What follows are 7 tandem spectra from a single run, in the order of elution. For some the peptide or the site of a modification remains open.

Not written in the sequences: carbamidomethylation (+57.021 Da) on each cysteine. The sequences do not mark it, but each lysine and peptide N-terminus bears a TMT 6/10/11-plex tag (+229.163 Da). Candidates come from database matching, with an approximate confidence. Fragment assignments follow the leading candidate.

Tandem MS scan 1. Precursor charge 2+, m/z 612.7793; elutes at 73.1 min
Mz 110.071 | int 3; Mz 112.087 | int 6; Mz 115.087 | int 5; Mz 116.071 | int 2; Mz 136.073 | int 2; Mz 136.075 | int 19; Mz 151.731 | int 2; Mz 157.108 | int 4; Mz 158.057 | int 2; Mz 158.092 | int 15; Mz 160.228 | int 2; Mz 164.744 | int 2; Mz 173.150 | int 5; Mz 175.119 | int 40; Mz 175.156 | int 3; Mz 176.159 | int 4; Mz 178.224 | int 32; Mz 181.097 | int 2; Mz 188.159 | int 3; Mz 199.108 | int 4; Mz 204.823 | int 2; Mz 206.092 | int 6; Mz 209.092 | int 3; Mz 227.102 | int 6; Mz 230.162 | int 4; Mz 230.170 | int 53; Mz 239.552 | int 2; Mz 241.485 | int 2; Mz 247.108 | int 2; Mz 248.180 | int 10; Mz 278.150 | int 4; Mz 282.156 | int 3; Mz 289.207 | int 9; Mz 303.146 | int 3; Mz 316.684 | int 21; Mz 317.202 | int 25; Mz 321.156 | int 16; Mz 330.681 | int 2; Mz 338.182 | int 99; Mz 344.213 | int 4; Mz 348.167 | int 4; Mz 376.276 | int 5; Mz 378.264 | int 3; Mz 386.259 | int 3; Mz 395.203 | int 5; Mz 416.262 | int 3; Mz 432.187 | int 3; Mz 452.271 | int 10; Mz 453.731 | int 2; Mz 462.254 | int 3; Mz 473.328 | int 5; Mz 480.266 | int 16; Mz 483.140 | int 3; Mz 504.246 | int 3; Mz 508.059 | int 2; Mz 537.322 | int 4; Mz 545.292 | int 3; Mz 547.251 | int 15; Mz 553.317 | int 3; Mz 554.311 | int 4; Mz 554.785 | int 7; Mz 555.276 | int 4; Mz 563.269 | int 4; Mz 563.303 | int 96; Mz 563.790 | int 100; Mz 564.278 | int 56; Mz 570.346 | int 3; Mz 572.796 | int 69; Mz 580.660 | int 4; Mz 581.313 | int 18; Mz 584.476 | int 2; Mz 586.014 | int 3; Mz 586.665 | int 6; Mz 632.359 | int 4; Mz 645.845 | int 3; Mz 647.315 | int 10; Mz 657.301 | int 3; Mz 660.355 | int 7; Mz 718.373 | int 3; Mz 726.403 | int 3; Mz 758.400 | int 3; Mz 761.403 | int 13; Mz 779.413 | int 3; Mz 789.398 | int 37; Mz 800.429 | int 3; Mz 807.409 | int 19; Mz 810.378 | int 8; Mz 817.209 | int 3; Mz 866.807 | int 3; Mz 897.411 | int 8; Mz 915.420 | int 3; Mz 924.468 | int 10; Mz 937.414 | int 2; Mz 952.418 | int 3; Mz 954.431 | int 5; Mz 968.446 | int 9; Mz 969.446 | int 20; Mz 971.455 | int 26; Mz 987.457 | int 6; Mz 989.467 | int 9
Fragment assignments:
175.119,y1+
338.182,y2+
564.278,y4+
317.202,b1+
480.266,b2+
157.108,y1-H2O+
158.092,y1-NH3+
321.156,y2-NH3+
547.251,y4-NH3+
647.315,y5-H3PO4+
810.378,y6-H3PO4+
462.254,b2-H2O+
563.303,b3-H3PO4+
660.355,b4-H3PO4+
789.398,b5-H3PO4+
289.207,a1+
452.271,a2+
563.790,prec-H3PO4++
199.108,int(PE-CO)
209.092,int(PE-H2O)
227.102,int(PE)
112.087,immonium R-NH3
136.075,immonium Y
230.170,intact tag
Peptide matches:
1. SYT(+79.97)PEYR (99%)

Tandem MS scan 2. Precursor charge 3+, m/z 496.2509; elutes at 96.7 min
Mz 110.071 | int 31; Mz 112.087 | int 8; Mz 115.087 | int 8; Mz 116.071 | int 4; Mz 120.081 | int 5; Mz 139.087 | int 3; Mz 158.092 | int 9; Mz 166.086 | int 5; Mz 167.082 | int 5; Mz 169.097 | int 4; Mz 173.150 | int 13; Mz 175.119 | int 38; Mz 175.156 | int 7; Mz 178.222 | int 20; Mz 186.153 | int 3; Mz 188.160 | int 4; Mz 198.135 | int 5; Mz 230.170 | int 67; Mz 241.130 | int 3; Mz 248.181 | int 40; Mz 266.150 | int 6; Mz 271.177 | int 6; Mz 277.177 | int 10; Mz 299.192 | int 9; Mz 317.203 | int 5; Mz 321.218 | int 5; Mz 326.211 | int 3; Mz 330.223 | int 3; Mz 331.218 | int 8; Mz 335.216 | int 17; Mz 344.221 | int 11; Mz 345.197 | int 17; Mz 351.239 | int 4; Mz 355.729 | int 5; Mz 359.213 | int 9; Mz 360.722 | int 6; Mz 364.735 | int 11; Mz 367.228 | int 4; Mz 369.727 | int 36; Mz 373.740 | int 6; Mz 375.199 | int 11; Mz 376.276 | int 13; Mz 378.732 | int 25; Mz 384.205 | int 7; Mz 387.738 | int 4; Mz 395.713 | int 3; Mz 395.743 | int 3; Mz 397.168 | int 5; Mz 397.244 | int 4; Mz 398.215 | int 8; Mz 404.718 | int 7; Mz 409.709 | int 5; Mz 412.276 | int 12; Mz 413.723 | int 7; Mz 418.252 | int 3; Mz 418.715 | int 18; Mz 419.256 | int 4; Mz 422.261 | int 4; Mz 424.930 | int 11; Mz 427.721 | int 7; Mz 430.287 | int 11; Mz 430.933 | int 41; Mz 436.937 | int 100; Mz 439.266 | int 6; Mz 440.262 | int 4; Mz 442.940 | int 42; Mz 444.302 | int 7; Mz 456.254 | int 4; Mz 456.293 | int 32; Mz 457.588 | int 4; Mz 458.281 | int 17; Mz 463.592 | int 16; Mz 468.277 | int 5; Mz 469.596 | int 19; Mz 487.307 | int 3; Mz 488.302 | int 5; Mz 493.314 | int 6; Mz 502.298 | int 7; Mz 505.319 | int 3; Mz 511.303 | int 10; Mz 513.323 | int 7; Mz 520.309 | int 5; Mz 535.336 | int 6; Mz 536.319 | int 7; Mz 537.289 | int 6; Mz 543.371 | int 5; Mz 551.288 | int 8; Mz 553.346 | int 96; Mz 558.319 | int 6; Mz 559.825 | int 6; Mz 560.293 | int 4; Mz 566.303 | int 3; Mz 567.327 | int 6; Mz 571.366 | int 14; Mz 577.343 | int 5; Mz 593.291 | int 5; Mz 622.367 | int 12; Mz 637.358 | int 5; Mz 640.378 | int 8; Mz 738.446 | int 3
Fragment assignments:
175.119,y1+
456.293,y4+
553.346,y5+
277.177,y5++
397.168,b1+
384.205,b4++
158.092,y1-NH3+
271.177,y2-NH3+
439.266,y4-NH3+
536.319,y5-NH3+
622.367,y6-H3PO4+
440.262,y8-H3PO4++
412.276,b2-H3PO4+
513.323,b3-H3PO4+
593.291,b3-H2O+
335.216,b4-H3PO4++
375.199,b4-H2O++
418.715,b5-H3PO4++
551.288,b8-H3PO4++
463.592,prec-H3PO4+++
266.150,int(PPA)
112.087,immonium R-NH3
230.170,intact tag
Peptide matches:
1. S(+79.97)LTRS(+79.97)PPAIR (70%)
2. SLT(+79.97)RS(+79.97)PPAIR (30%)

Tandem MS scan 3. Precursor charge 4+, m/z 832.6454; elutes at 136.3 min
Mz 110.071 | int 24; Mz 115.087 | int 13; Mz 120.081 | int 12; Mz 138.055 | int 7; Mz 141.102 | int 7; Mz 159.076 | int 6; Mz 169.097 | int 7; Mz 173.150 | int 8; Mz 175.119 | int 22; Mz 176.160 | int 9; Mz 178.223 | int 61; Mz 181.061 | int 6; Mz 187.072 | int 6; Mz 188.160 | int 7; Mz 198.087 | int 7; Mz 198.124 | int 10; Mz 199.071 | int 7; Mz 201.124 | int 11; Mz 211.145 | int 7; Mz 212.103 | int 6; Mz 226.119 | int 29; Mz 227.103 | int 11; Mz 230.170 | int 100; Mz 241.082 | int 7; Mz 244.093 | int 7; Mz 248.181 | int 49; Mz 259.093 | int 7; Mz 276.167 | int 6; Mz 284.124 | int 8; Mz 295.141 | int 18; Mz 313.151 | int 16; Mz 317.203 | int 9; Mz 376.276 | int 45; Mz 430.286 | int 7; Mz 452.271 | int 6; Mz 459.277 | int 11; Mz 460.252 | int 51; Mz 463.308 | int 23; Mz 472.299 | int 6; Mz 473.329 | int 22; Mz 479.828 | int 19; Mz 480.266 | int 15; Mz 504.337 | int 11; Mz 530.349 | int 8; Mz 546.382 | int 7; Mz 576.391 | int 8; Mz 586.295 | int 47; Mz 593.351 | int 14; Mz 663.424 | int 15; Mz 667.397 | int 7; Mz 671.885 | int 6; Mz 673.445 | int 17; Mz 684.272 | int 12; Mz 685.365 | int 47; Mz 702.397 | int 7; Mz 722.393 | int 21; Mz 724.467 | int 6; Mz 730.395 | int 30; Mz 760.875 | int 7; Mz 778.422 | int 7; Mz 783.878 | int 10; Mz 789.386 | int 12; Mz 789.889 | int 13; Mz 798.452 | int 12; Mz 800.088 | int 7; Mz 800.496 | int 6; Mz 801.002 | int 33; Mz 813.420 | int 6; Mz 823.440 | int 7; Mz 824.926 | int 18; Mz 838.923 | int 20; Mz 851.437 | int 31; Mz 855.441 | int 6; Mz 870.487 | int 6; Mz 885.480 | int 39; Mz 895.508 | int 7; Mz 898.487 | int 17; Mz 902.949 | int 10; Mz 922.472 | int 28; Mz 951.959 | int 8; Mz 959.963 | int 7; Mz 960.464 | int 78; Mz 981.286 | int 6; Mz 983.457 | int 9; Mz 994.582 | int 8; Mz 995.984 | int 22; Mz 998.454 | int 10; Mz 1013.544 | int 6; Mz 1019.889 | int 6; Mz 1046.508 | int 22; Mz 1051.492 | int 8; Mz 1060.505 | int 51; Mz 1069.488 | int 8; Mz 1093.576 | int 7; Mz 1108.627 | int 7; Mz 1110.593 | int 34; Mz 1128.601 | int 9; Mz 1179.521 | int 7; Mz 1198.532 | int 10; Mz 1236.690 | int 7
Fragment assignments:
175.119,y1+
276.167,y2+
460.252,y4+
684.272,y6+
983.457,y9+
317.203,b1+
480.266,b2+
593.351,b3+
722.393,b4+
851.437,b5+
922.472,b6+
760.875,b11++
789.386,b12++
838.923,b13++
902.949,b14++
960.464,b15++
995.984,b16++
1060.505,b17++
586.295,y6-H3PO4+
685.365,y7-H3PO4+
798.452,y8-H3PO4+
885.480,y9-H3PO4+
1013.544,y10-H3PO4+
1110.593,y11-H3PO4+
951.959,b15-NH3++
1051.492,b17-H2O++
452.271,a2+
823.440,a5+
295.141,int(PQS-H2O)
313.151,int(PQS)
230.170,intact tag
789.889,b12++ 13C
Peptide matches:
1. SYLEEAPERSEGVQDAEPQSLVGS(+79.97)PSTR (99%)

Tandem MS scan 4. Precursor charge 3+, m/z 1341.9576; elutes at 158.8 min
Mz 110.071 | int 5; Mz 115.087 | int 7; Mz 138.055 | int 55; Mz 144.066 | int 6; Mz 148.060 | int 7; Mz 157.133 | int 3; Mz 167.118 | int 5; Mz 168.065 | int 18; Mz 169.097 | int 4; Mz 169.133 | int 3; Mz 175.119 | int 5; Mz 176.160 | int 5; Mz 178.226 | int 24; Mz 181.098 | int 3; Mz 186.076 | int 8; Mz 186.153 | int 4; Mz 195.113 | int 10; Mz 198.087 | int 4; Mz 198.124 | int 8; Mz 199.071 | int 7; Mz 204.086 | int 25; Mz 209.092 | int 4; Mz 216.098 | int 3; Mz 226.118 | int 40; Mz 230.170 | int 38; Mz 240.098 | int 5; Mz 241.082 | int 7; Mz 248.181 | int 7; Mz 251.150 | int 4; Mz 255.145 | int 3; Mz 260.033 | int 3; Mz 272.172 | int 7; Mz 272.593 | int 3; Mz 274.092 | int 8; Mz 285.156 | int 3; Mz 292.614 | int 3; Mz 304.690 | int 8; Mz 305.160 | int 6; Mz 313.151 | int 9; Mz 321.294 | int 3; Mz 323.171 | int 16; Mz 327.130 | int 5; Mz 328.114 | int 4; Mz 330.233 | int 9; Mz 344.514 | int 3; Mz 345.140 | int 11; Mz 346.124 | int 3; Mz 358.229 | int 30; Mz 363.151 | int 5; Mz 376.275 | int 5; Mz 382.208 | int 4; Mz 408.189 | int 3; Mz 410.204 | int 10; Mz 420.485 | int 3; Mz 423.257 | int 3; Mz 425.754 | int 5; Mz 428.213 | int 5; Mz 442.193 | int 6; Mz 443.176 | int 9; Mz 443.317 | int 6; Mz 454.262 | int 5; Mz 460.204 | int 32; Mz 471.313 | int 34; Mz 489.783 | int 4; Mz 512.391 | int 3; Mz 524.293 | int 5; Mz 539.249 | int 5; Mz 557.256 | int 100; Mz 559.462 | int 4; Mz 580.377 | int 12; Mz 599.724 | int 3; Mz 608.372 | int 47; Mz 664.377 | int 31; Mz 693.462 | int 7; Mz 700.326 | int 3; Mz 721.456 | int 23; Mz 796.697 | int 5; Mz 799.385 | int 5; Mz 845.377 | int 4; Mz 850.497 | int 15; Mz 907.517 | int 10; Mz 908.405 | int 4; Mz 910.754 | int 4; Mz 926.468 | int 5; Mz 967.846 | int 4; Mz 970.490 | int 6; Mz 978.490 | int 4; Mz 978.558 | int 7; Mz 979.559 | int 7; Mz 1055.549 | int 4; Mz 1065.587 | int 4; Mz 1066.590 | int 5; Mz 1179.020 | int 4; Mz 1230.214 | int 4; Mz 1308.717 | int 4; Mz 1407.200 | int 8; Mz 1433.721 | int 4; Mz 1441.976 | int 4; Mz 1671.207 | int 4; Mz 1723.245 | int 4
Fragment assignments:
148.060,y1+
363.151,y3+
460.204,y4+
557.256,y5+
358.229,b1+
471.313,b2+
608.372,b3+
304.690,b3++
721.456,b4+
850.497,b5+
425.754,b5++
907.517,b6+
454.262,b6++
978.558,b7+
489.783,b7++
1065.587,b8+
345.140,y3-H2O+
346.124,y3-NH3+
442.193,y4-H2O+
443.176,y4-NH3+
539.249,y5-H2O+
524.293,b8-H2O++
330.233,a1+
443.317,a2+
580.377,a3+
693.462,a4+
167.118,int(PP-CO)
195.113,int(PP)
198.087,int(QS-H2O)
198.124,int(QP-CO)
216.098,int(QS)
226.118,int(QP)
251.150,int(LH)
313.151,int(PQS)
323.171,int(QPP)
410.204,int(PPQS)
110.071,immonium H
230.170,intact tag
979.559,b7+ 13C
1066.590,b8+ 13C
Peptide matches:
1. QLHIEGASLELSDDDTESKTS(+79.97)DVNDTQPPQSE (25%)
2. QLHIEGAS(+79.97)LELSDDDTESKTSDVNDTQPPQSE (15%)
3. QLHIEGASLELSDDDTES(+79.97)KTSDVNDTQPPQSE (15%)
4. QLHIEGASLELS(+79.97)DDDTESKTSDVNDTQPPQSE (15%)
5. anything else (30%)

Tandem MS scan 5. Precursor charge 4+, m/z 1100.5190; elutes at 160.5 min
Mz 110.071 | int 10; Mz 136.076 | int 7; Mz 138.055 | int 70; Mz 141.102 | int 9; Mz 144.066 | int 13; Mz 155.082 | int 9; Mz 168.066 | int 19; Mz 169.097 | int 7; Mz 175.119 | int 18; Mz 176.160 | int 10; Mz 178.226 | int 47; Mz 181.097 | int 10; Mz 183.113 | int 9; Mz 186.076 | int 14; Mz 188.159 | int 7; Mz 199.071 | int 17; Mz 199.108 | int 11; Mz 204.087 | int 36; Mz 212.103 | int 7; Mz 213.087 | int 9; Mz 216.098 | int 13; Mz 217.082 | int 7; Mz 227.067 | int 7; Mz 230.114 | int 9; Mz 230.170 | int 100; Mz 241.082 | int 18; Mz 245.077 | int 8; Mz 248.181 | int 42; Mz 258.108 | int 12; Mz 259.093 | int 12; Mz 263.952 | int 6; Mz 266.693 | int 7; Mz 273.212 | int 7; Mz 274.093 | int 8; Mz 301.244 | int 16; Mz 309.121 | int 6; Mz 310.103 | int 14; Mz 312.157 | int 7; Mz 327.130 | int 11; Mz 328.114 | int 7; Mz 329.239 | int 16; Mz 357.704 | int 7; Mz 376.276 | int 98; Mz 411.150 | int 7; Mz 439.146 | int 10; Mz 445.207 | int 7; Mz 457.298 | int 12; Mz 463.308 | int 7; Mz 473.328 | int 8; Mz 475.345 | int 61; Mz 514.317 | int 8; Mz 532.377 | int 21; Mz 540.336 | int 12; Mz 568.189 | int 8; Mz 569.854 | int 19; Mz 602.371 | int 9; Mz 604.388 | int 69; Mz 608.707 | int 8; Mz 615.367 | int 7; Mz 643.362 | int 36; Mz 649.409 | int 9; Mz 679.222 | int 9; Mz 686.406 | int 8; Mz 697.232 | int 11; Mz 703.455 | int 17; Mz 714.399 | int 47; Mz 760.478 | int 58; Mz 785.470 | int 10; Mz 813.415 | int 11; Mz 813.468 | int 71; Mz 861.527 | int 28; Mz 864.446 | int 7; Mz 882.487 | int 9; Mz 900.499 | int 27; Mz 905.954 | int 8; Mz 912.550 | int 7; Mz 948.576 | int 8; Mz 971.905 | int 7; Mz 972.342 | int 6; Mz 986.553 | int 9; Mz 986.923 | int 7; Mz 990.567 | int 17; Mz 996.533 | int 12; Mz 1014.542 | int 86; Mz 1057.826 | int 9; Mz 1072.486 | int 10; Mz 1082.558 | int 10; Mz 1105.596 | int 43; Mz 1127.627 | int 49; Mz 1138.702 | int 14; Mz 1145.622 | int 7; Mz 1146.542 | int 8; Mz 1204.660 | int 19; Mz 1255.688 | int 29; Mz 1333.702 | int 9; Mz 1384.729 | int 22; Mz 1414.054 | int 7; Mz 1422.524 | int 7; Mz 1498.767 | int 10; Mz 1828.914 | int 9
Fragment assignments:
376.276,y1+
475.345,y2+
604.388,y3+
703.455,y4+
760.478,y5+
861.527,y6+
990.567,y7+
1105.596,y8+
1204.660,y9+
1333.702,y10+
329.239,b1+
457.298,b2+
514.317,b3+
643.362,b4+
714.399,b5+
813.468,b6+
900.499,b7+
1014.542,b8+
1127.627,b9+
1255.688,b10+
1384.729,b11+
1498.767,b12+
882.487,b7-H2O+
996.533,b8-H2O+
301.244,a1+
615.367,a4+
686.406,a5+
785.470,a6+
986.553,a8+
181.097,int(PT-H2O)
199.071,int(ES-H2O)
199.108,int(PT)
212.103,int(TQ-H2O)
216.098,int(NT)
217.082,int(ES)
227.067,int(DE-H2O)
230.114,int(TQ)
241.082,int(EE-H2O)
245.077,int(DE)
258.108,int(QE)
259.093,int(EE)
230.170,intact tag
Peptide matches:
1. VQGEAVSNIQENTQT(+79.97)PTVQEESEEEEVDETGVEVK (35%)
2. VQGEAVSNIQENTQTPTVQEES(+79.97)EEEEVDETGVEVK (30%)
3. VQGEAVSNIQENTQTPT(+79.97)VQEESEEEEVDETGVEVK (20%)
4. VQGEAVSNIQENT(+79.97)QTPTVQEESEEEEVDETGVEVK (10%)

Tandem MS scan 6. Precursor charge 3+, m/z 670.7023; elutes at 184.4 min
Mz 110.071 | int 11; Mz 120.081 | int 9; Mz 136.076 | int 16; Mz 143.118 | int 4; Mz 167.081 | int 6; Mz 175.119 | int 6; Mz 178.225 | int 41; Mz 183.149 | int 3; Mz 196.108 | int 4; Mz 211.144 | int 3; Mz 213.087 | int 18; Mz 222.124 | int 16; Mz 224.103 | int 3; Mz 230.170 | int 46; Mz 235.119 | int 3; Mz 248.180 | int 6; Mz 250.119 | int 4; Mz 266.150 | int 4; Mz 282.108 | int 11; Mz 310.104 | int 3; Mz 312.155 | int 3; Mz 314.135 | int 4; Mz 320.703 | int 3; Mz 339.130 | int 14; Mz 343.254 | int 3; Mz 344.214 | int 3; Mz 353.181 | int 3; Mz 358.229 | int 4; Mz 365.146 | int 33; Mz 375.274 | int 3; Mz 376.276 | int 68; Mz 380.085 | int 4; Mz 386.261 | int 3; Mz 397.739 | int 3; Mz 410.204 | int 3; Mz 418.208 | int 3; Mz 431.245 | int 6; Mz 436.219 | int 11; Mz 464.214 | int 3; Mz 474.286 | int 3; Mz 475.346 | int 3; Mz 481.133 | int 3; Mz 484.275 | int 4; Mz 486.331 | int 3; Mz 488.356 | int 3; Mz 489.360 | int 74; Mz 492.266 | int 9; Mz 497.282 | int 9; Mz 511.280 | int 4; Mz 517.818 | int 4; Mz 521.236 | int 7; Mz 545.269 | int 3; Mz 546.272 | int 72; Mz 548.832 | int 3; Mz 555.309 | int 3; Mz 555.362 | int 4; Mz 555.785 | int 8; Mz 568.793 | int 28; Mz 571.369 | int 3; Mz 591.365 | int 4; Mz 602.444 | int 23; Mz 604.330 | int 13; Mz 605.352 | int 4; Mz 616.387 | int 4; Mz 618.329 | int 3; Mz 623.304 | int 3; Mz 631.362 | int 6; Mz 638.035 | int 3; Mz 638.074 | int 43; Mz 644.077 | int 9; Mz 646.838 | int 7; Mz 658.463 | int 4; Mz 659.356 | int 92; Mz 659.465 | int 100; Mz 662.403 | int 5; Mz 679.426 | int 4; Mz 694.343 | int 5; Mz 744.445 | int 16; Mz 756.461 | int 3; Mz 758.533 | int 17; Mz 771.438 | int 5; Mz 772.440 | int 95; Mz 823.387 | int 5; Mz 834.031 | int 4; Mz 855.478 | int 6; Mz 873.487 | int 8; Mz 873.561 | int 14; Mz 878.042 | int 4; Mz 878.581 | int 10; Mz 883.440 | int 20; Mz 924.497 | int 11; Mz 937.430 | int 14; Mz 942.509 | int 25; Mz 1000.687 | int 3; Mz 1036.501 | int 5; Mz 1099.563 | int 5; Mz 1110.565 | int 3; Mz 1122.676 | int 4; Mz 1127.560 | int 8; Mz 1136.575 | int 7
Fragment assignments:
376.276,y1+
489.360,y2+
602.444,y3+
659.465,y4+
758.533,y5+
873.561,y6+
344.214,b1+
431.245,b2+
546.272,b3+
659.356,b4+
772.440,b5+
873.487,b6+
855.478,b6-H2O+
942.509,b7-H3PO4+
631.362,a4+
744.445,a5+
213.087,int(PD)
312.155,int(PDV)
380.085,int(S(+79.97)PD)
481.133,int(TS(+79.97)PD)
230.170,intact tag
Peptide matches:
1. NSDLLTS(+79.97)PDVGLLK (98%)

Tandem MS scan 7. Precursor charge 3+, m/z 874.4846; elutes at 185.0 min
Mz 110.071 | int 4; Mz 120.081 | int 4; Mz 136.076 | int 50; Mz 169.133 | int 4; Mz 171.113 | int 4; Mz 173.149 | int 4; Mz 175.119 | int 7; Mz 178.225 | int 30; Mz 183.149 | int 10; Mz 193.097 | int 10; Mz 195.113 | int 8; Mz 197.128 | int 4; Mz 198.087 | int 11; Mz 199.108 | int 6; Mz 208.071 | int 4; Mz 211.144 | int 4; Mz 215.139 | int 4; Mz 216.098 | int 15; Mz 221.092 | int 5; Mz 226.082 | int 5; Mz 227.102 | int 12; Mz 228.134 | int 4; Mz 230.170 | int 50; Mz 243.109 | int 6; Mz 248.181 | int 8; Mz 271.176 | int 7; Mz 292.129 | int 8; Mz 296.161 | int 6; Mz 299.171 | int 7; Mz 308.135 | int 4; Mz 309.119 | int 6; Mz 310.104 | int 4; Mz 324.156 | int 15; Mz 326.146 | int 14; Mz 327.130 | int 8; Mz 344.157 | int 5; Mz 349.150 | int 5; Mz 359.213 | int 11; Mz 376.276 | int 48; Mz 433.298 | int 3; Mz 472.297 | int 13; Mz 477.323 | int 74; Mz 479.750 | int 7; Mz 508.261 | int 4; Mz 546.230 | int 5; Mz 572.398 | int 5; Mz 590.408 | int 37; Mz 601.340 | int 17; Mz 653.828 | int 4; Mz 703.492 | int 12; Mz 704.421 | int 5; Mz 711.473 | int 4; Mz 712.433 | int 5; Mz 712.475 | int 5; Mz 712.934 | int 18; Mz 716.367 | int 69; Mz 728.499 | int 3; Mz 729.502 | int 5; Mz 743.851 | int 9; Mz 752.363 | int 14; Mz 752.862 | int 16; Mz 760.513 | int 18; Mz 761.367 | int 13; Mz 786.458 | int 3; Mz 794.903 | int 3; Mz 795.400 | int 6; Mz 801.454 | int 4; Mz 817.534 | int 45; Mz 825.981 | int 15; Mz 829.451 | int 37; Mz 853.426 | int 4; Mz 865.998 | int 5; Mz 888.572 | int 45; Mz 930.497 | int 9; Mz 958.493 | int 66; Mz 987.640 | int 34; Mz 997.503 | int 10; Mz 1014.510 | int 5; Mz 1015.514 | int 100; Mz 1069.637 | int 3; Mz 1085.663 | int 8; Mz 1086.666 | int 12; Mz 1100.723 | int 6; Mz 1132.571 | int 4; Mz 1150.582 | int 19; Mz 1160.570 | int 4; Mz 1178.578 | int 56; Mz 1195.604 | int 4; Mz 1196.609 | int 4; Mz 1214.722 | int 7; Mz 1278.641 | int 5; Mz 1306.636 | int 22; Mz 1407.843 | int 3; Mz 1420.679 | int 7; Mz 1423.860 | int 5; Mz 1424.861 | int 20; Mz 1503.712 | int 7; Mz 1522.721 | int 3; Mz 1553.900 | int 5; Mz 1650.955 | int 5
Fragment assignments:
376.276,y1+
477.323,y2+
590.408,y3+
703.492,y4+
760.513,y5+
817.534,y6+
888.572,y7+
987.640,y8+
1100.723,y9+
359.213,b1+
472.297,b2+
601.340,b3+
716.367,b4+
829.451,b5+
958.493,b6+
1015.514,b7+
1178.578,b8+
1306.636,b9+
1420.679,b10+
572.398,y3-H2O+
997.503,b7-H2O+
1160.570,b8-H2O+
1503.712,b11-H2O+
801.454,a5+
930.497,a6+
1150.582,a8+
1278.641,a9+
171.113,int(VA)
193.097,int(GY-CO)
197.128,int(TI-H2O)
198.087,int(NT-H2O)
215.139,int(TI)
216.098,int(NT)
221.092,int(GY)
228.134,int(VAG)
243.109,int(QN)
292.129,int(YQ)
299.171,int(AGGL)
326.146,int(QNT-H2O)
344.157,int(QNT)
349.150,int(GYQ)
136.076,immonium Y
230.170,intact tag
Peptide matches:
1. ELEDLEGYQNTIVAGGLITK (99%)

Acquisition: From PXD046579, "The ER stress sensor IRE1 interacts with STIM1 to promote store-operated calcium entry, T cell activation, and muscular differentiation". In terms of species, the sample is from Mus musculus. Phosphoproteomic comparison of IRE1 knockout mouse embryonic fibroblasts with knockout cells re-expressing HA-tagged IRE1, grown in 25 mM glucose medium. Biological replicates of both genotypes were TMT-labelled, pooled and analysed in a single multiplexed run after phosphopeptide enrichment. Lysis, trypsin digestion, TMT labelling, pooling, Fe-NTA phosphopeptide enrichment; nanoLC C18 180 min gradient on Orbitrap Fusion Lumos, DDA with HCD MS2 in Orbitrap. Recorded for this sample: strain: mouse embryonic fibroblasts; material: cells; medium: 25 mM glucose medium; extract: Fe-NTA phosphopeptide enrichment; mixed genotypes: IRE1 knockout and IRE1 knockout with IRE1-HA re-expression. Protease for the digest: trypsin. Data were collected with HCD fragmentation on Orbitrap Fusion Lumos.